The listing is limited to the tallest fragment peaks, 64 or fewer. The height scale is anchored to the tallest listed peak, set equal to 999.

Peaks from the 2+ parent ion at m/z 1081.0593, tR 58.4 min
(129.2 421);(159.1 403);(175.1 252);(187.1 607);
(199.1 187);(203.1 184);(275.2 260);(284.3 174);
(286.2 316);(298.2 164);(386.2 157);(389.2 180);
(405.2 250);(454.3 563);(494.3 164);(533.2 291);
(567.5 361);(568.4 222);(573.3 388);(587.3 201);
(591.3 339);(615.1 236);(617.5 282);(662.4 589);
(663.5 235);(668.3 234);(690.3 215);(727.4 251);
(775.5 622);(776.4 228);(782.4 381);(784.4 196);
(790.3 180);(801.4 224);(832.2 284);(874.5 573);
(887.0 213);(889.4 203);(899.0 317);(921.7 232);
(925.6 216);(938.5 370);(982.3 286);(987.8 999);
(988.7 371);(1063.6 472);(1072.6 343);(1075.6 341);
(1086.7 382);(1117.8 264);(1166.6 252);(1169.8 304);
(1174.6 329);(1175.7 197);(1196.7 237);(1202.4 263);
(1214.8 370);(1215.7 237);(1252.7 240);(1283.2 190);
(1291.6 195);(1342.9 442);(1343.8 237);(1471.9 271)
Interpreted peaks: 275.2: y(2) +KK, 533.2: y(4) +EE, 662.4: y(5) +E, 775.5: y(6) +I, 874.5: y(7) +V, 1086.7: y(9) +VI, 1214.8: y(10) +Q, 1342.9: y(11) +Q, 1471.9: y(12) +E, 887.0: y(15)++ +SDV, 938.5: y(16)++ +C, 187.1: b(2) +SV, 286.2: b(3) +V, 389.2: b(4) +C, 591.3: b(6) +SD, 690.3: b(7) +V, 1075.6: b(10) +EQQ, 1174.6: b(11) +V, 129.2: y(1)-H2O, 386.2: y(3)-H2O, 1196.7: y(10)-H2O, 727.4: y(12)-H2O++, 573.3: b(6)-H2O, 801.4: b(8)-H2O, 159.1: a(2), 987.8: y(8) or y(17)++, 663.5: y(5) M+1, 776.4: y(6) M+1, 1175.7: b(11) M+1, 1215.7: y(10) M+1, 1343.8: y(11) M+1
Possible peptides:
  SVVCSDVEQQVIVIEEEKK (0.99)
Elemental formula: C92H157N23O34S
Monoisotopic mass: 2160.0984 Da
Intensity explained: 56%
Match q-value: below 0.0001
Source protein: Probable ATP-dependent RNA helicase DDX46 (Ddx46, Q569Z5)
Protein's organism: Mus musculus

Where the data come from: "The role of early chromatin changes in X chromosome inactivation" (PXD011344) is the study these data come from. The origin of the sample is Mus musculus. Recorded for this sample: strain: TX1072 female embryonic stem cell line or derived clone; material: embryonic stem cell nuclear extract; extract: anti-FLAG immunoprecipitation, on-bead digest. The peptides result from digestion with trypsin. Tandem mass spectra were obtained on Orbitrap Fusion by means of HCD fragmentation. Low-resolution MS/MS; allow 0.5 m/z on fragment masses.